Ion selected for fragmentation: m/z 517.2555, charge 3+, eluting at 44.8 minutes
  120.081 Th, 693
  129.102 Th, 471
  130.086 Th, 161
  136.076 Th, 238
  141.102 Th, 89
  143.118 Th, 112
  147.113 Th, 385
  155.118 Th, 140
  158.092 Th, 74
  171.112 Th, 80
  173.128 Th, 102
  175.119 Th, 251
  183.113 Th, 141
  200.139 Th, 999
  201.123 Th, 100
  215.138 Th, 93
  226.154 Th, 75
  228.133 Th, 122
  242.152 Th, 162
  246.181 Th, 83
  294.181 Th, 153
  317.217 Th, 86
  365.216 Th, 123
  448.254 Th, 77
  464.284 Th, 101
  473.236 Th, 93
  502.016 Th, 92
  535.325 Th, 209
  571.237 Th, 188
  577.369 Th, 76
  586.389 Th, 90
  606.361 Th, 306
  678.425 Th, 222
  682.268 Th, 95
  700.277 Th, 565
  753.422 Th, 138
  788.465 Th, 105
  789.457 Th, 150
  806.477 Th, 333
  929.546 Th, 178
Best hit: KPDDDEPFAGLAFK 0.99
Modified residues: none
Monoisotopic mass: 1548.7460 Da
Matched intensity: 51%
Bonds covered: 9 of 13
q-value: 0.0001
Neutral mass: 1548.745 Da
Fragment annotation: 120.081 imm. F, 129.102 y1-H2O, 130.086 y1-NH3, 143.118 internal GL-CO, 147.113 y1, 171.112 internal GL, 183.113 y3²⁺, 226.154 b2, 242.152 internal AGL, 294.181 y2, 365.216 y3, 535.325 y5, 571.237 b5, 606.361 y6, 682.268 b6-H2O, 700.277 b6, 753.422 y7
Probable co-eluting peptide: NIQTLFAVK (2+), giving 228.133 b2, 246.181 y2, 317.217 y3, 464.284 y4, 577.369 y5, 806.477 y7

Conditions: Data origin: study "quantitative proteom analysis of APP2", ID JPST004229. Species sampled: Arabidopsis thaliana. The protease used was trypsin. Acquired on Orbitrap Exploris 480 with HCD.